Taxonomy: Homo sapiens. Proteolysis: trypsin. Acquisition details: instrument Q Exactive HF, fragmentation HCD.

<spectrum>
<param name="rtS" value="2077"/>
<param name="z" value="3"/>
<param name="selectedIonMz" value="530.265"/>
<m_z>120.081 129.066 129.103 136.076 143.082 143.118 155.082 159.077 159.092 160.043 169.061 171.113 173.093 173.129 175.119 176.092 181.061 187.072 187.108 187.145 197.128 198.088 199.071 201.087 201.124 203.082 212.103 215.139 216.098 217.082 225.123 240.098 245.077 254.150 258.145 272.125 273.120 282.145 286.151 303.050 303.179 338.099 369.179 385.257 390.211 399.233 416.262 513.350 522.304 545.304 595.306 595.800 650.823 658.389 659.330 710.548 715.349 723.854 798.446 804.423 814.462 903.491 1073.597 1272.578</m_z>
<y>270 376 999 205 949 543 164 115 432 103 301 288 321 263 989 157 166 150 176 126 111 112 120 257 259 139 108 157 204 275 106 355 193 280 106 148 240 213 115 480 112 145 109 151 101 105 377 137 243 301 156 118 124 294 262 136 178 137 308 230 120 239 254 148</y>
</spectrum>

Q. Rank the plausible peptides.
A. AAEQDEMRLELQR
Certainty: 99%

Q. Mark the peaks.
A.
b2	143.082
y1	175.119
b3	272.125
y2-NH3	286.151
y2	303.179
y3-NH3	399.233
y3	416.262
y4	545.304
y9++	595.306
y10-NH3++	650.823
y5	658.389
y10++	659.330
y11++	723.854